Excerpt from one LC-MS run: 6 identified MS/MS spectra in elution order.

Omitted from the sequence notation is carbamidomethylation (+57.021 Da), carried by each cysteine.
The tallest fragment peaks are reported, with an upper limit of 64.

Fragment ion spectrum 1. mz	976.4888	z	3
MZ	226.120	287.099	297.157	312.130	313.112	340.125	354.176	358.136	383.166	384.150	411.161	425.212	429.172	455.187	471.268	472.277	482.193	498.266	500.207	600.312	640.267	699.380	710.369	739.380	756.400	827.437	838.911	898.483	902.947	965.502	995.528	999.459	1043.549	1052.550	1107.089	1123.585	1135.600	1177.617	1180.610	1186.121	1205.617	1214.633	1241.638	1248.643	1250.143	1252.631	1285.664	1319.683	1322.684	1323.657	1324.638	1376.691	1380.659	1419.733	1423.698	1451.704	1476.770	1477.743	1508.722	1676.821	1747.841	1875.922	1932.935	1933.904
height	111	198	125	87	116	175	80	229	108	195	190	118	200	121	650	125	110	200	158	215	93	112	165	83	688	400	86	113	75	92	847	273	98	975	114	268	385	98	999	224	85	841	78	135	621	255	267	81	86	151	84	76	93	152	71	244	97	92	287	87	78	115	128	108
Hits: {"GGGDAAAGTGGARPGVAGAGPAAGAGPAAGVEPAQR": "99%"}
Cleavages seen: 24 of 35
Protein match: SSD domain-containing protein (FRAAL6779, Q0RAY7)
Matched peaks:
m/z 471.268: y4
m/z 600.312: y5
m/z 699.380: y6
m/z 756.400: y7
m/z 827.437: y8
m/z 898.483: y9
m/z 995.528: y10
m/z 498.266: y10++
m/z 1052.550: y11
m/z 1123.585: y12
m/z 1180.610: y13
m/z 1322.684: y15
m/z 1419.733: y16
m/z 710.369: y16++
m/z 1476.770: y17
m/z 1107.089: y26++
m/z 1135.600: y27++
m/z 1186.121: y28++
m/z 1214.633: y29++
m/z 1250.143: y30++
m/z 1285.664: y31++
m/z 287.099: b4
m/z 358.136: b5
m/z 429.172: b6
m/z 500.207: b7
m/z 999.459: b13
m/z 1323.657: b17
m/z 1380.659: b18
m/z 1451.704: b19
m/z 1508.722: b20
m/z 1676.821: b22
m/z 838.911: b22++
m/z 1747.841: b23
m/z 902.947: b24++
m/z 1875.922: b25
m/z 1932.935: b26
m/z 739.380: y7-NH3
m/z 1177.617: y28-NH3++
m/z 1205.617: y29-H2O++
m/z 1241.638: y30-NH3++
m/z 340.125: b5-H2O
m/z 411.161: b6-H2O
m/z 482.193: b7-H2O
m/z 640.267: b9-H2O
m/z 1423.698: a19
m/z 226.120: int. AGP
m/z 297.157: int. PAQ
m/z 425.212: int. PAAGAG

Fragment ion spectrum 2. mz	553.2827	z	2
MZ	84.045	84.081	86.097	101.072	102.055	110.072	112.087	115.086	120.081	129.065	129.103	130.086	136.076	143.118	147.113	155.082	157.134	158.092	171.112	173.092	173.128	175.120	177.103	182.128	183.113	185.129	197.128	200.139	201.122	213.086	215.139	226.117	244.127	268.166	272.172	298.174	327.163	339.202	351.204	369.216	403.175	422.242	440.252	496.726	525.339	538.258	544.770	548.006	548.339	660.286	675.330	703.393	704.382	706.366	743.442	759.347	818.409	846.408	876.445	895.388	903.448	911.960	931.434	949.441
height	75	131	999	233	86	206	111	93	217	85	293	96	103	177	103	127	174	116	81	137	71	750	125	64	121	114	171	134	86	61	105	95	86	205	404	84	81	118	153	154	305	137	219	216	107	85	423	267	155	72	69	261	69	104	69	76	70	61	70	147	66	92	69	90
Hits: {"RMDWAVTAR": "99%"}
Cleavages seen: 6 of 8
Protein match: DUF58 domain-containing protein (FRAAL2158, Q0RNS9)
Matched peaks:
m/z 175.120: y1
m/z 703.393: y6
m/z 818.409: y7
m/z 949.441: y8
m/z 403.175: b3
m/z 660.286: b5
m/z 759.347: b6
m/z 931.434: b8
m/z 158.092: y1-NH3
m/z 903.448: a8
m/z 544.770: p-NH3++
m/z 112.087: Imm-R-NH3

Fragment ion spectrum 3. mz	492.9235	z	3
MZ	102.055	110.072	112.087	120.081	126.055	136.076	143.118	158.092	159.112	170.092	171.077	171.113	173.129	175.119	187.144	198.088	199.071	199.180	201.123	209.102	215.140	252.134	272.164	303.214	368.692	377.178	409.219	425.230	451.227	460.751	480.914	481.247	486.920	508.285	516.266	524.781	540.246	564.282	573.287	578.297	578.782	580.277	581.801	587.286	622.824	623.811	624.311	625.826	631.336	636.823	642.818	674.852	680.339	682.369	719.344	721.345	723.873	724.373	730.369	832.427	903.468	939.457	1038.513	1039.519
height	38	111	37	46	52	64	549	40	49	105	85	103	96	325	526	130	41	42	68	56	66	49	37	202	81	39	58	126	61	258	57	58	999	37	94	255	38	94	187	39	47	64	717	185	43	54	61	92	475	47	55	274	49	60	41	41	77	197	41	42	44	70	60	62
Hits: {"QSVNQALREFER": "99%"}
Cleavages seen: 10 of 11
Protein match: Uncharacterized protein (FRAAL5839, Q0RDJ8)
Matched peaks:
m/z 175.119: y1
m/z 451.227: y3
m/z 580.277: y4
m/z 368.692: y5++
m/z 425.230: y6++
m/z 460.751: y7++
m/z 524.781: y8++
m/z 581.801: y9++
m/z 631.336: y10++
m/z 674.852: y11++
m/z 158.092: y1-NH3
m/z 719.344: y5-NH3
m/z 832.427: y6-NH3
m/z 903.468: y7-NH3
m/z 516.266: y8-NH3++
m/z 573.287: y9-NH3++
m/z 622.824: y10-NH3++
m/z 198.088: b2-H2O
m/z 199.071: b2-NH3
m/z 540.246: b5-NH3
m/z 578.297: b10-H2O++
m/z 642.818: b11-H2O++
m/z 486.920: p-H2O+++
m/z 102.055: Imm-E
m/z 112.087: Imm-R-NH3
m/z 120.081: Imm-F

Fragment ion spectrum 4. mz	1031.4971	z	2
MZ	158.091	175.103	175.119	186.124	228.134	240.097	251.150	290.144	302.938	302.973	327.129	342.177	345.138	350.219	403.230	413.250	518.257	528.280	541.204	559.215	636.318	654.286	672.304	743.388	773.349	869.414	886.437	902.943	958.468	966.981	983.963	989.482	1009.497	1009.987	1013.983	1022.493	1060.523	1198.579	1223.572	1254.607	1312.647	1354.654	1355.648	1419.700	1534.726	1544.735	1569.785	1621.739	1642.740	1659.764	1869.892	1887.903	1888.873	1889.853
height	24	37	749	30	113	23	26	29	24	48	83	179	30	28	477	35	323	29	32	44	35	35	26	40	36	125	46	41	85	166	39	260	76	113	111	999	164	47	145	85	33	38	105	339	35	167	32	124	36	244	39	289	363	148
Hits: {"EQSMTITGGSALPRDDIDR": "99%"}
Cleavages seen: 10 of 18
Protein match: Chaperone protein DnaK (dnaK, Q0RBC4)
Matched peaks:
m/z 175.119: y1
m/z 290.144: y2
m/z 403.230: y3
m/z 518.257: y4
m/z 886.437: y7
m/z 636.318: y12++
m/z 743.388: y14++
m/z 902.943: y17++
m/z 966.981: y18++
m/z 345.138: b3
m/z 1544.735: b15
m/z 1659.764: b16
m/z 158.091: y1-NH3
m/z 869.414: y7-NH3
m/z 1254.607: y12-NH3
m/z 1354.654: y13-H2O
m/z 1355.648: y13-NH3
m/z 1569.785: y15-NH3
m/z 958.468: y18-NH3++
m/z 240.097: b2-H2O
m/z 327.129: b3-H2O
m/z 559.215: b5-H2O
m/z 672.304: b6-H2O
m/z 773.349: b7-H2O
m/z 1642.740: b16-NH3
m/z 1022.493: p-H2O++

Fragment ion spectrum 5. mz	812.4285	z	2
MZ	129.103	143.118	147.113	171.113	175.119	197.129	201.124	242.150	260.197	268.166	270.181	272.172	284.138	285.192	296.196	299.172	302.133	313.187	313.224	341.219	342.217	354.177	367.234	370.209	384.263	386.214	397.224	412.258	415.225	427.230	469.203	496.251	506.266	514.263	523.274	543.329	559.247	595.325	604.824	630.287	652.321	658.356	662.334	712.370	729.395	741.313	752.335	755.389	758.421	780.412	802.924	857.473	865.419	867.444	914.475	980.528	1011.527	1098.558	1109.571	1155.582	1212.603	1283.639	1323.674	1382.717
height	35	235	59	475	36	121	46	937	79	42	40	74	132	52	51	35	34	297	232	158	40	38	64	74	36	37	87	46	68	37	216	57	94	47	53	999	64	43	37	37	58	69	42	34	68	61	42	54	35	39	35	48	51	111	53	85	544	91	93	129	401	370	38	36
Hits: {"VAAVAGGSPGQADPWIK": "99%"}
Cleavages seen: 13 of 16
Protein match: Amino acid ABC transporter (FRAAL3532, Q0RJY5)
Matched peaks:
m/z 147.113: y1
m/z 260.197: y2
m/z 543.329: y4
m/z 658.356: y5
m/z 729.395: y6
m/z 914.475: y8
m/z 1011.527: y9
m/z 506.266: y9++
m/z 1098.558: y10
m/z 1155.582: y11
m/z 1212.603: y12
m/z 1283.639: y13
m/z 1382.717: y14
m/z 171.113: b2
m/z 242.150: b3
m/z 341.219: b4
m/z 412.258: b5
m/z 129.103: y1-H2O
m/z 712.370: y6-NH3
m/z 595.325: b8-H2O
m/z 143.118: a2
m/z 313.224: a4
m/z 384.263: a5
m/z 284.138: int. PW
m/z 299.172: int. AVAG
m/z 313.187: int. AAVA
m/z 354.177: int. PGQA
m/z 397.224: int. PWI
m/z 469.203: int. PGQAD

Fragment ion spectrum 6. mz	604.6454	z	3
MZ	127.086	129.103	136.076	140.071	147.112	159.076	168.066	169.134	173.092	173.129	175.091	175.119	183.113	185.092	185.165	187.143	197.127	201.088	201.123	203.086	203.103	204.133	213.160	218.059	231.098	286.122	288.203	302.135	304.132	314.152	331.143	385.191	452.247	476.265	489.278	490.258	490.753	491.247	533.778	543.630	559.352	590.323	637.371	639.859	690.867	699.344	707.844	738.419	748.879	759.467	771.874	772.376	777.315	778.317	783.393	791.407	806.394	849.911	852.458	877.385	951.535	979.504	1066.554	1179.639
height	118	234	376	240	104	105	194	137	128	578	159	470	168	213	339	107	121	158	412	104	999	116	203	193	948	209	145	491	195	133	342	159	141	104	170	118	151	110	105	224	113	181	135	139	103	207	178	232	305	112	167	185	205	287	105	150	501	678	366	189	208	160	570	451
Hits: {"TEAMTVIDVNTGKFTGK": "99%"}
Cleavages seen: 12 of 16
Protein match: Ribonuclease E (FRAAL1923, Q0RPG0)
Matched peaks:
m/z 147.112: y1
m/z 204.133: y2
m/z 452.247: y4
m/z 637.371: y6
m/z 738.419: y7
m/z 852.458: y8
m/z 951.535: y9
m/z 476.265: y9++
m/z 1066.554: y10
m/z 533.778: y10++
m/z 1179.639: y11
m/z 590.323: y11++
m/z 639.859: y12++
m/z 791.407: y15++
m/z 231.098: b2
m/z 302.135: b3
m/z 129.103: y1-H2O
m/z 203.103: a2
m/z 286.122: int. AMT-H2O
m/z 304.132: int. AMT

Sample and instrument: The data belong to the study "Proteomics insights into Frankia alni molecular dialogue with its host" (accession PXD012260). The biological material was derived from Frankia alni ACN14a. Proteomic profiling of the nitrogen-fixing actinobacterium Frankia alni ACN14a to define proteins involved in its molecular dialogue with its actinorhizal plant host. Digestion enzyme: trypsin. Instrument for these spectra: Q Exactive.